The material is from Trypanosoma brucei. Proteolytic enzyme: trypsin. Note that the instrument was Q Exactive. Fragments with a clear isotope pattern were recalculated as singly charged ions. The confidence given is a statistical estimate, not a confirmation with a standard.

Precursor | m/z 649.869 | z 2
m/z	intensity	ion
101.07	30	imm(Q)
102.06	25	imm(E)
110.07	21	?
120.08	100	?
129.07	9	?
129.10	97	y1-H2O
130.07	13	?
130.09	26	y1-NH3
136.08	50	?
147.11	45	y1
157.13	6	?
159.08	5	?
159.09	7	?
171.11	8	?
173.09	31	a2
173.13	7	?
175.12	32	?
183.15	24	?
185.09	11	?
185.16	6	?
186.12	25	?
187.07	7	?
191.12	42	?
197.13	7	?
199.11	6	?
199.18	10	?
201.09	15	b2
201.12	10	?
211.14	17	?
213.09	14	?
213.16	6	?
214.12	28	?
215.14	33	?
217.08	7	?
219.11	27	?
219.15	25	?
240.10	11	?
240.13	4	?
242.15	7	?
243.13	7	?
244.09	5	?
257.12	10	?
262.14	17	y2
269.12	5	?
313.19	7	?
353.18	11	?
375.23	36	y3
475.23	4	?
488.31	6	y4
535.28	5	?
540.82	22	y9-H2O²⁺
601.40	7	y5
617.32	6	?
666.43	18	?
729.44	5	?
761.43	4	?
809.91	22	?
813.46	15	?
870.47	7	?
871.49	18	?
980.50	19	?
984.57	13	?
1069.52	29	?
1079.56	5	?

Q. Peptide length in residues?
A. 11 residues.

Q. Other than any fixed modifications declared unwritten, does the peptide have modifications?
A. None to report.

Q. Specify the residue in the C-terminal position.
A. K, that is, lysine.

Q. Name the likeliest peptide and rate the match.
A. AEQQLQLILDK
Est. probability: 99%
Also possible: none

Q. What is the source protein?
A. Uncharacterized protein (Tb08.10K10.780, Q57YR1), residues 152 to 162.

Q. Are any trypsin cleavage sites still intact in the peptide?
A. Zero.